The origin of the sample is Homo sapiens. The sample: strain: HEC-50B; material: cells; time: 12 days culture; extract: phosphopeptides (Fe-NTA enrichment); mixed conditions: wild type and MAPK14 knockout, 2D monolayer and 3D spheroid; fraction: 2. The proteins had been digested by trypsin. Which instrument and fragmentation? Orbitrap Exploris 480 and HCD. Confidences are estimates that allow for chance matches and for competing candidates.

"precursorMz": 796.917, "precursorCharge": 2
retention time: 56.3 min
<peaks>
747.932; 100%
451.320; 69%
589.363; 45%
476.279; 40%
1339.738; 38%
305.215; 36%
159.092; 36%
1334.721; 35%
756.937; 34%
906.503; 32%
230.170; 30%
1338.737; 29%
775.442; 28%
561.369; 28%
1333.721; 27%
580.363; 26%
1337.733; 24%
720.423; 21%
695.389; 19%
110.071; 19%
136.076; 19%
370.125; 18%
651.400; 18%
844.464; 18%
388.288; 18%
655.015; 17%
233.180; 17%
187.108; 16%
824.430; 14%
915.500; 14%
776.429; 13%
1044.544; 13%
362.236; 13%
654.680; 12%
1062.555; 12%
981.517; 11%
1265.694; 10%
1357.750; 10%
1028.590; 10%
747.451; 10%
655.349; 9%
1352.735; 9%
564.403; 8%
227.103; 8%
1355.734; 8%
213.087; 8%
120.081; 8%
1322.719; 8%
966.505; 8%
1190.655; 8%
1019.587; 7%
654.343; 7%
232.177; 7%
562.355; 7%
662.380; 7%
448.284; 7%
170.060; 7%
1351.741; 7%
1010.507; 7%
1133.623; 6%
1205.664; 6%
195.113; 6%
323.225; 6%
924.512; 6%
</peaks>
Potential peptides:
1. (tmtpro)-GNIWS(ph)AEK(tmtpro): 99%
PTMs: a TMTpro tag on the N-terminus, phosphorylation on S5 and a TMTpro tag on K8
Theoretical neutral mass: 1591.8257 Da
Share of listed intensity explained: 49%
Bonds covered: 7 of 7
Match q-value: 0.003
Source protein: Anillin (ANLN, Q9NQW6)
Protein positions: 445-452
Taxon: Homo sapiens
Stretches of unproven order: none
Peak annotations:
159.092 immonium W
305.215 tag ion
362.236 b1
448.284 a2
451.320 y1
476.279 b2
561.369 a3
562.355 y2-H2O
580.363 y2
589.363 b3
651.400 y3
720.423 y4-H3PO4
747.451 a4
747.932 prec-H3PO4++
775.442 b4
844.464 b5-H3PO4
906.503 y5-H3PO4
915.500 b6-H3PO4
1019.587 y6-H3PO4
1044.544 b7-H3PO4
1133.623 y7-H3PO4